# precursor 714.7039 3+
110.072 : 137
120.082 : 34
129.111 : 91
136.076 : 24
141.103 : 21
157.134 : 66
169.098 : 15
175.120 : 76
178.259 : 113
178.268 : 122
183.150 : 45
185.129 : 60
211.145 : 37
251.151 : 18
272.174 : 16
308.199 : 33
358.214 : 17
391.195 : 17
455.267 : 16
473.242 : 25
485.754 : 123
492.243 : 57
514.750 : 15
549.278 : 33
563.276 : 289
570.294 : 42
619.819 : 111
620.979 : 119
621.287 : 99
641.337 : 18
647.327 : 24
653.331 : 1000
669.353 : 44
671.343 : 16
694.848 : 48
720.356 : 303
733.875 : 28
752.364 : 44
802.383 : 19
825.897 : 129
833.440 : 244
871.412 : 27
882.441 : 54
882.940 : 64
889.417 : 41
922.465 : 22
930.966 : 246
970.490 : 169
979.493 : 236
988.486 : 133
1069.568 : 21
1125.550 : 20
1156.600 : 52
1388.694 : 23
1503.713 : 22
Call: IAPPLFDTMSVHLVETSER (confidence 0.99)
Modifications: none
Error: +3.3 ppm
Bonds covered: 15 of 18
Taxon: Rhizobium etli
Observed mass: 2141.090 Da
Residues the ladder does not order: I1-A2, T8-M9, S17-E18
Ion assignments: 175.120 is y1+ +R | 391.195 is y3+ +SE | 492.243 is y4+ +T | 621.287 is y5+ +E | 720.356 is y6+ +V | 833.440 is y7+ +L | 485.754 is y8++ +H | 1069.568 is y9+ +V | 1156.600 is y10+ +S | 1388.694 is y12+ +TM | 694.848 is y12++ | 1503.713 is y13+ +D | 752.364 is y13++ | 825.897 is y14++ +F | 882.441 is y15++ +L | 930.966 is y16++ +P | 620.979 is y16+++ | 979.493 is y17++ +P | 653.331 is y17+++ | 185.129 is b2+ +IA | 570.294 is y10-NH3++ | 157.134 is a2+ | 141.103 is internal AP-CO | 169.098 is internal AP | 183.150 is internal PL-CO | 211.145 is internal PL | 251.151 is internal HL | 308.199 is internal PPL | 358.214 is internal PLF | 455.267 is internal PPLF | 473.242 is internal PLFD | 671.343 is internal PPLFDT | 110.072 is imm H | 120.082 is imm F | 882.940 is y15++ isotope

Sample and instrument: The sample was taken from Rhizobium etli CFN 42. The sample: strain: CFN42; material: bacteroids from root nodules; setting: symbiosis with Phaseolus vulgaris; time: 18 days post-inoculation. Enzyme: trypsin. Mass spectrometer LTQ, fragmentation HCD.